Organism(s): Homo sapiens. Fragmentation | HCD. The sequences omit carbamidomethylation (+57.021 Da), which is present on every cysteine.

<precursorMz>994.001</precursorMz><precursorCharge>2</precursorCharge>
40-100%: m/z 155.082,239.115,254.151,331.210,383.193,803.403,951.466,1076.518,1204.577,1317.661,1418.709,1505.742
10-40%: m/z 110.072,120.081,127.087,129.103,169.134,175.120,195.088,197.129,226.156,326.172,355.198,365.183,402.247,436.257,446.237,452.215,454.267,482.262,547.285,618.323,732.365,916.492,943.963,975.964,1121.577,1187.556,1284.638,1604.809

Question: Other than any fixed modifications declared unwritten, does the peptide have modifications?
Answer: None.

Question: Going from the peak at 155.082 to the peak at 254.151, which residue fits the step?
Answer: They sit 99.069 apart, and that matches valine (V) (residue mass 99.068).

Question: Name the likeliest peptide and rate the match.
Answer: GPVEVSTLQCLANATDGVR, 99%

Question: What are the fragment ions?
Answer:
m/z 175.120: y1
m/z 331.210: y3
m/z 446.237: y4
m/z 547.285: y5
m/z 618.323: y6
m/z 732.365: y7
m/z 803.403: y8
m/z 916.492: y9
m/z 1076.518: y10
m/z 1204.577: y11
m/z 1317.661: y12
m/z 1418.709: y13
m/z 1505.742: y14
m/z 1604.809: y15
m/z 155.082: b2
m/z 254.151: b3
m/z 383.193: b4
m/z 482.262: b5
m/z 1187.556: y11-NH3
m/z 365.183: b4-H2O
m/z 127.087: a2
m/z 226.156: a3
m/z 355.198: a4
m/z 454.267: a5
m/z 169.134: int(PV-CO)
m/z 197.129: int(PV)
m/z 326.172: int(PVE)

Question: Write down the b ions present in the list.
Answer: b2, b3, b4 and b5.

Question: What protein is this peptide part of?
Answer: Probable aminopeptidase NPEPL1 (NPEPL1, Q8NDH3), residues 161 to 179.

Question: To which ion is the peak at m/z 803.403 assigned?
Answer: It is y8 at m/z 803.403: the last 8 residues (ANATDGVR), charge 1+.